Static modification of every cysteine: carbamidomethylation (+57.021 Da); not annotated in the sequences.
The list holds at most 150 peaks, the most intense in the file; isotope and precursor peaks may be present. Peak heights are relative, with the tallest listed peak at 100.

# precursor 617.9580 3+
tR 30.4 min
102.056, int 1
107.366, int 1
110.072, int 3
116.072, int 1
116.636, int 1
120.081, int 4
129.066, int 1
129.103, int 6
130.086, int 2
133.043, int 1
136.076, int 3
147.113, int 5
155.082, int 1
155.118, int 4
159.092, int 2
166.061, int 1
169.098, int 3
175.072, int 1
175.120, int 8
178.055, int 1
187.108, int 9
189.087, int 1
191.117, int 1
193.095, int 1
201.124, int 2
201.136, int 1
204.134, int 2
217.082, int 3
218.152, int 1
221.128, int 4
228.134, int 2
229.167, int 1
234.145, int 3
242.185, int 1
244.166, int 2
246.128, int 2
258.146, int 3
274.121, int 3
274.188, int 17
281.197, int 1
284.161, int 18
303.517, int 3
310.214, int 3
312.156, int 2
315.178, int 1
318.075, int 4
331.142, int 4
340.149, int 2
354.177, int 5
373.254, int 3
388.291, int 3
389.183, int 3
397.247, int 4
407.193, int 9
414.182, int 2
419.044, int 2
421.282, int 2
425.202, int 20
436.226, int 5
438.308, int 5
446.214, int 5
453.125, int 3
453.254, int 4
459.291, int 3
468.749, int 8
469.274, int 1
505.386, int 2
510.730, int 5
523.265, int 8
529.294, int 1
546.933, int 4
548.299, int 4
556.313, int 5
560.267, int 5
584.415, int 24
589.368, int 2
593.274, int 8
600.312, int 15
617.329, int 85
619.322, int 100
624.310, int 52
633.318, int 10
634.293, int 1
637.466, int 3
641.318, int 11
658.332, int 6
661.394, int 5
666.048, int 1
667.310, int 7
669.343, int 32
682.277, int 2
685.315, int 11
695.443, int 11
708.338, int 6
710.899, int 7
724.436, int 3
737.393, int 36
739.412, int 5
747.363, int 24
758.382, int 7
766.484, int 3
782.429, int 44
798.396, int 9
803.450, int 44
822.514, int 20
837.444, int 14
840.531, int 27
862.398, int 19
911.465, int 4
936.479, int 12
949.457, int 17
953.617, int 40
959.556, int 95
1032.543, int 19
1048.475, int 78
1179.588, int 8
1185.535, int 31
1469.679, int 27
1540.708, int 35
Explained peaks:
- 175.120: y1 +R
- 274.188: y2 +V
- 747.363: y7
- 862.398: y8 +D
- 1048.475: y9 +W
- 1185.535: y10 +H
- 593.274: y10++
- 1469.679: y13 +ANV
- 1540.708: y14 +A
- 312.156: b3 +DVP
- 600.312: y6-H2O
- 634.293: y11-NH3++
- 436.226: b5-H2O
- 187.108: a2
- 284.161: a3
- 354.177: int PAAN
- 102.056: immonium E
- 110.072: immonium H
- 159.092: immonium W
ID: DVPAANVHWDEAASDVR (firm, 99%)
Formula: C79H118N24O28; Species: Chlamydomonas reinhardtii; Measured neutral mass: 1850.852 Da; Order not shown by the fragments: D1-P3, A5-V7, E11-D15

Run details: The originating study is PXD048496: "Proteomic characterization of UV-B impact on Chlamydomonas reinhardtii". Source species: Chlamydomonas reinhardtii. Experimental condition: material: cells, membrane-enriched pellet; treatment: control (UV-B blocked); time: 16 h; medium: High Salt Medium. The peptides come from proteins digested with trypsin. What were the spectra measured on? Q Exactive HF.